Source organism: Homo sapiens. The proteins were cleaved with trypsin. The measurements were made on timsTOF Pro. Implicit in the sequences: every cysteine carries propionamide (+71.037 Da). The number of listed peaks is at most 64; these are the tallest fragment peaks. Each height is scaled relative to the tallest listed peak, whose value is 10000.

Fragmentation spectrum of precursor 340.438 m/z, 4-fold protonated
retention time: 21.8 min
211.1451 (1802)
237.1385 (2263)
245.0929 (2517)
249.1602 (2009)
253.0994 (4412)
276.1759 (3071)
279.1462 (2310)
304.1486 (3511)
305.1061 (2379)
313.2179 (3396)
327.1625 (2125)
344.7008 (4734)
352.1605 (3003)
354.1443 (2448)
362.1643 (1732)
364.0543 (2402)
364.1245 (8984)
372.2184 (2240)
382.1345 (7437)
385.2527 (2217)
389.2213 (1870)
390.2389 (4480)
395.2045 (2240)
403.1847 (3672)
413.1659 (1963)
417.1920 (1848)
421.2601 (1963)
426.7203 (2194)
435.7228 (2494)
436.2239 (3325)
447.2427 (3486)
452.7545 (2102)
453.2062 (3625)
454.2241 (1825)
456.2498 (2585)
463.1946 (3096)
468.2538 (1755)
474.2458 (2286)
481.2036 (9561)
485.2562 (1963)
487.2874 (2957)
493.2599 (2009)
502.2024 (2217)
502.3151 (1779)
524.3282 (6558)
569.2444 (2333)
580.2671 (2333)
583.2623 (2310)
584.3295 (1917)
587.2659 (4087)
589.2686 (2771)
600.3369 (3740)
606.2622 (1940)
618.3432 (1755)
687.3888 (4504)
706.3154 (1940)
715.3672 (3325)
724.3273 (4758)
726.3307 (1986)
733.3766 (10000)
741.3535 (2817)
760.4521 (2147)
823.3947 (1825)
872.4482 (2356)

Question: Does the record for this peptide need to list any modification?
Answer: No.

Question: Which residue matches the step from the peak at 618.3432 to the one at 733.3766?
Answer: Gap 115.0334: aspartate (D), residue mass 115.0269.

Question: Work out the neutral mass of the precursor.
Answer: 1357.723 Da [(m/z − 1.00728) × 4].

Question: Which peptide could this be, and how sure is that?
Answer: IYIVHDEVKDK, 0.98

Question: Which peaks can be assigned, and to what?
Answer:
  618.34 y5
  733.38 y6
  390.24 b3
  435.72 b7++
  485.26 b8++
  372.22 y3-H2O
  600.34 y5-H2O
  715.37 y6-H2O
  426.72 b7-H2O++
  249.16 a2

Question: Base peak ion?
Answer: m/z 733.3766 is y6: the last 6 residues (DEVKDK), charge 1+.

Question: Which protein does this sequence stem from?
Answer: Proteasome subunit alpha type-3 (PSMA3, P25788), residues 198 to 208.